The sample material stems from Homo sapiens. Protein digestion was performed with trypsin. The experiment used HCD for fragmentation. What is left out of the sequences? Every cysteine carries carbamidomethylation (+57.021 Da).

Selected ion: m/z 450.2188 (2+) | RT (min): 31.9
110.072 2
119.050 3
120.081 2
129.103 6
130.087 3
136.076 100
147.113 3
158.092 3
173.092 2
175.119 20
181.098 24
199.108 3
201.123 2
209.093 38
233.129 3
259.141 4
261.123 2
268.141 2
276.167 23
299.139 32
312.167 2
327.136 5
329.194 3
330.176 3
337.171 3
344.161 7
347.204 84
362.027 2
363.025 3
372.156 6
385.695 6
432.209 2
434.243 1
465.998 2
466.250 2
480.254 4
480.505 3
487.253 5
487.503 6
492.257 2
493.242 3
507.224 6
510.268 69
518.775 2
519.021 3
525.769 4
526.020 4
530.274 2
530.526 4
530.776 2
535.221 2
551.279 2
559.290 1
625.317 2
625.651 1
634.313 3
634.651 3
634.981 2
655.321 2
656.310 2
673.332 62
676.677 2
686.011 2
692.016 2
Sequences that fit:
1. Q[Deamidated]PYYATR [0.99]
Modified residues: deamidation on Q1; Precursor mass error: +5.1 ppm; Explained intensity: 79%; Backbone bonds with an ion: 6 of 6; From protein: Tyrosine-protein phosphatase non-receptor type 6 (PTPN6, P29350); Residues: 211-217; Species: Homo sapiens; Residues whose order the peaks leave open: none
Peak assignments: immonium Y at 136.08 | y1-NH3 at 158.09 | int. AT at 173.09 | y1 at 175.12 | a2 at 199.11 | b2-H2O at 209.09 | int. PY-CO at 233.13 | y2-NH3 at 259.14 | int. PY at 261.12 | y2 at 276.17 | int. YY-CO at 299.14 | int. YY at 327.14 | y3-H2O at 329.19 | y3-NH3 at 330.18 | y5++ at 337.17 | y3 at 347.20 | b3-H2O at 372.16 | y6++ at 385.70 | y4-H2O at 492.26 | y4-NH3 at 493.24 | y4 at 510.27 | b4-H2O at 535.22 | y5-H2O at 655.32 | y5-NH3 at 656.31 | y5 at 673.33